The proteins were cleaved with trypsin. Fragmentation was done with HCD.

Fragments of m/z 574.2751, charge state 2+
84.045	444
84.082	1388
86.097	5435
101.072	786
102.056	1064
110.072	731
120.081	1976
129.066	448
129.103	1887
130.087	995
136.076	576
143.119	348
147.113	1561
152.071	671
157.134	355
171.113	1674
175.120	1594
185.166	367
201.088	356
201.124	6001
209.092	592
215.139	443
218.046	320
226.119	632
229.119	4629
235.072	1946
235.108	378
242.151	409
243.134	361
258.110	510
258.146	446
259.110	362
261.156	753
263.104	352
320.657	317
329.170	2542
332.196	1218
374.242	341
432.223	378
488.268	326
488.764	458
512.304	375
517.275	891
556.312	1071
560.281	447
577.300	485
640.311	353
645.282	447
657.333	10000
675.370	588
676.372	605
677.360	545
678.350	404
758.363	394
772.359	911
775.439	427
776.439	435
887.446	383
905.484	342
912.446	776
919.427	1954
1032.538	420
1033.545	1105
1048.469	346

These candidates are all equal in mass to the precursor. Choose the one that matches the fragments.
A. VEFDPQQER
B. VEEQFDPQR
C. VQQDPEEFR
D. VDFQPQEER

Option A: VEFDPQQER.

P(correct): 99%
Identified fragments:
84.045	imm. E-H2O
101.072	imm. Q
102.056	imm. E
120.081	imm. F
175.120	y1
201.124	a2
226.119	int. PQ
229.119	b2
235.108	int. FD-CO
258.110	int. QE
263.104	int. FD
320.657	y5-NH3++
329.170	y5++
432.223	y3
560.281	y4
640.311	y5-NH3
657.333	y5
772.359	y6
919.427	y7
1048.469	y8